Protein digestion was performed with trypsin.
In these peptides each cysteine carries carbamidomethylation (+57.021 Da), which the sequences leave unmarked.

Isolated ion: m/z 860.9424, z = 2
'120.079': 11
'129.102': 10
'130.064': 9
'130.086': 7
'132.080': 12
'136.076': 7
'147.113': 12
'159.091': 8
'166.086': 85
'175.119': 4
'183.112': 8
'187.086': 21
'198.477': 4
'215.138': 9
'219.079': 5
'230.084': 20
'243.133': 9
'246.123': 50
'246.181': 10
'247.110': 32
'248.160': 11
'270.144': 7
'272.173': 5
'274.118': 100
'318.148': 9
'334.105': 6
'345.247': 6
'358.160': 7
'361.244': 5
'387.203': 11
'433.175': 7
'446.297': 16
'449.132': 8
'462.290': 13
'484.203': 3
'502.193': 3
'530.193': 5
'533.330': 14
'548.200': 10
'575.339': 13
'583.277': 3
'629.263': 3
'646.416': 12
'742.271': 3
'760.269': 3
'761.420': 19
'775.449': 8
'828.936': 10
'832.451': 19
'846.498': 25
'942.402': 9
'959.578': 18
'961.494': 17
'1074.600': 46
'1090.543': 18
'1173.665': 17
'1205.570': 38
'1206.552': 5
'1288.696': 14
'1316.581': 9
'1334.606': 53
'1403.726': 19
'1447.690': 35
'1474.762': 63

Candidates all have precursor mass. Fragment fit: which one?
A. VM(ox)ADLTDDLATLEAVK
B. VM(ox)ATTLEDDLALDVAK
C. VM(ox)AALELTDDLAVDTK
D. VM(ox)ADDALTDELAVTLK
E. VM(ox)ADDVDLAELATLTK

Candidate E.

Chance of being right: 0.90
Interpreted peaks:
| m/z | ion |
|---|---|
| 129.10 | y1-H2O |
| 130.09 | y1-NH3 |
| 147.11 | y1 |
| 183.11 | b2-CH4SO |
| 247.11 | b2 |
| 248.16 | y2 |
| 318.15 | b3 |
| 334.11 | int(M(ox)AD) |
| 361.24 | y3 |
| 433.18 | b4 |
| 449.13 | int(M(ox)ADD) |
| 462.29 | y4 |
| 484.20 | b5-CH4SO |
| 530.19 | b5-H2O |
| 533.33 | y5 |
| 548.20 | b5 |
| 629.26 | b6-H2O |
| 646.42 | y6 |
| 775.45 | y7 |
| 828.94 | p-CH4SO++ |
| 846.50 | y8 |
| 959.58 | y9 |
| 1074.60 | y10 |
| 1173.67 | y11 |
| 1288.70 | y12 |
| 1403.73 | y13 |
| 1474.76 | y14 |
Probable second peptide in the scan: SWLEDEEAWETVVK, 2+, precursor 860.90. Ions: y2 246.18, b2 274.12, y3 345.25, b3 387.20, y4 446.30, y5 575.34, y6 761.42, y7 832.45, y8 961.49, y9 1090.54, y10 1205.57, y11 1334.61, y12 1447.69